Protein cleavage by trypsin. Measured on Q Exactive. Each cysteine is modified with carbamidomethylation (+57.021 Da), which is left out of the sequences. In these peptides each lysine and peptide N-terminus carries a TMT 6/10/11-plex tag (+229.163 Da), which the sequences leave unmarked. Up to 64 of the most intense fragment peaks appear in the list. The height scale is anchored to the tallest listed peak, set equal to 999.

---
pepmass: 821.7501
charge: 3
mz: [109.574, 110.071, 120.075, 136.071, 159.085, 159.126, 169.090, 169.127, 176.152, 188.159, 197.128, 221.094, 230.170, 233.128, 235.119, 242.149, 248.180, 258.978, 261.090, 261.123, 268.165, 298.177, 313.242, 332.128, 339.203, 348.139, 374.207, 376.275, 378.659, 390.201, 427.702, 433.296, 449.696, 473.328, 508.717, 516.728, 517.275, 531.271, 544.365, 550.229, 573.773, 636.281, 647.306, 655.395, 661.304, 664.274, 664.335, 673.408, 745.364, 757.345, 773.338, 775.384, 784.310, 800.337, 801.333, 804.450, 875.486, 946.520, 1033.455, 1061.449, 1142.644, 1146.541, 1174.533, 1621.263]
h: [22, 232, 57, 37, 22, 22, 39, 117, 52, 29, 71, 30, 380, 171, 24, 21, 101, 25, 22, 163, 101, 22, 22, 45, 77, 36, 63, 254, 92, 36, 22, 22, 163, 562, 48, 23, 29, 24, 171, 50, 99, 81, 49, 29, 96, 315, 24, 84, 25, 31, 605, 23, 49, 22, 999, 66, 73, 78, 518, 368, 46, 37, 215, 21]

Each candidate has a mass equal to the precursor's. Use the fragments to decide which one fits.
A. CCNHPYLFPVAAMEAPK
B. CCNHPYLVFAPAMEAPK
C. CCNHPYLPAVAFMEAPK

Final answer: A, CCNHPYLFPVAAMEAPK.

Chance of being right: 0.99
Peak annotations: [(110.071, "imm H"), (197.128, "int. PV"), (230.170, "cleaved tag"), (233.128, "int. PY-CO"), (235.119, "int. HP"), (242.149, "int. VAA"), (261.090, "int. ME"), (261.123, "int. PY"), (268.165, "int. PVA"), (332.128, "int. AME"), (339.203, "int. PVAA"), (374.207, "int. PYL"), (376.275, "y1"), (390.201, "b1"), (449.696, "b5++"), (473.328, "y2"), (544.365, "y3"), (550.229, "b2"), (636.281, "a3"), (655.395, "y4-H2O"), (661.304, "b8++"), (664.274, "b3"), (673.408, "y4"), (773.338, "a4"), (784.310, "b4-NH3"), (801.333, "b4"), (804.450, "y5"), (875.486, "y6"), (946.520, "y7"), (1033.455, "a6"), (1061.449, "b6"), (1142.644, "y9"), (1146.541, "a7"), (1174.533, "b7")]